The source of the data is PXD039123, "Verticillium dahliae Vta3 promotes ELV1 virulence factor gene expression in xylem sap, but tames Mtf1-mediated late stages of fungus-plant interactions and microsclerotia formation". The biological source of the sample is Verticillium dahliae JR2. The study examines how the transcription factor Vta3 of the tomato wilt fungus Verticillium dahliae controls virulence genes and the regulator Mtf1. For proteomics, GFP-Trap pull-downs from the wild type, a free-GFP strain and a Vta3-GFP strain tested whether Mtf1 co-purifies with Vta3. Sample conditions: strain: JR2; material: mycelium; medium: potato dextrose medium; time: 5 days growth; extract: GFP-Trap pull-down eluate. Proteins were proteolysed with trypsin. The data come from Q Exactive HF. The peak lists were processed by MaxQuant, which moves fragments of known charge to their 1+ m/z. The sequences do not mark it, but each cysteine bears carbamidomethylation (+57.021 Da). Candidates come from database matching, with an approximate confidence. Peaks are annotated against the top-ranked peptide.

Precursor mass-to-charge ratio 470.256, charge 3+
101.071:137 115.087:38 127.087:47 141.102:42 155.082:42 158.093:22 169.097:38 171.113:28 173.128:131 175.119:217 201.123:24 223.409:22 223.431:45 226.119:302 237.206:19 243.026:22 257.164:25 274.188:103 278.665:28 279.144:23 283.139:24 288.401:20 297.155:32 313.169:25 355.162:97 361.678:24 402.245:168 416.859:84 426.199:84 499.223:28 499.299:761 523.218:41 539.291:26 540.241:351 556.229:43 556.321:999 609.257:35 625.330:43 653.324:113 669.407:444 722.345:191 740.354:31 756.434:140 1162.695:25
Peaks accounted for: 101.071 imm. Q; 127.087 int GP-CO; 141.102 a2+; 155.082 int GP; 158.093 y1-NH3+; 169.097 b2+; 171.113 int LG; 173.128 int IS-CO; 175.119 y1+; 201.123 int IS; 226.119 int PQ; 257.164 y2-NH3+; 274.188 y2+; 278.665 y5++; 279.144 b3-H2O+; 283.139 int GPQ; 297.155 b3+; 355.162 int PQE; 402.245 y3+; 426.199 b4+; 499.299 y4+; 523.218 b5-NH3+; 539.291 y5-NH3+; 540.241 b5+; 556.321 y5+; 625.330 a6+; 653.324 b6+; 669.407 y6+; 722.345 b7-H2O+; 740.354 b7+; 756.434 y7+
Possible peptides:
1) APQENISLGPQVR - secure
PTMs: none; Calculated mass: 1407.7470 Da; Explained intensity: 92%; Bonds covered: 11 of 12; Protein: 40S ribosomal protein S14 (BJF96_g1594, A0A2J8EM92); Measured neutral mass: 1407.746 Da; Residues the ladder does not order: A1-P2